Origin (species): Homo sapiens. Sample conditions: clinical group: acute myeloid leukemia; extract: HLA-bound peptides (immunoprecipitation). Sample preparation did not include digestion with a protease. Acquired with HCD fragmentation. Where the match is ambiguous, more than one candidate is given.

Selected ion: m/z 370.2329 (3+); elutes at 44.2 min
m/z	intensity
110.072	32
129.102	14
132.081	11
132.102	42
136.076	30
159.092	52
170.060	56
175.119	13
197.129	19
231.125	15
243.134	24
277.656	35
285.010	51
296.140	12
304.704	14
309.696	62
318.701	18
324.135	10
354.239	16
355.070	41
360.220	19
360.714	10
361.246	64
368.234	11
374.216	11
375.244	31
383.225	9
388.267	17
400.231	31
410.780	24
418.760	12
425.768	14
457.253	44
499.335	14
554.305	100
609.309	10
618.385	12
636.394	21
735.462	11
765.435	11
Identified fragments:
110.072: imm(H)
132.102: y1
243.134: y2-H2O
309.696: b5-H2O++
318.701: b5++
375.244: b6++
499.335: b4
618.385: b5-H2O
636.394: b5
Putative peptide: TRLKHIVEL (confident, 98%)
PTMs: none | Chemical formula: C50H89N15O13 | Calculated monoisotopic mass: 1107.6764 Da | Share of listed intensity explained: 25% | Source protein: Fanconi anemia group D2 protein (FANCD2, Q9BXW9) | Position in protein: 814-822 | Species: Homo sapiens | Observed mass: 1107.677 Da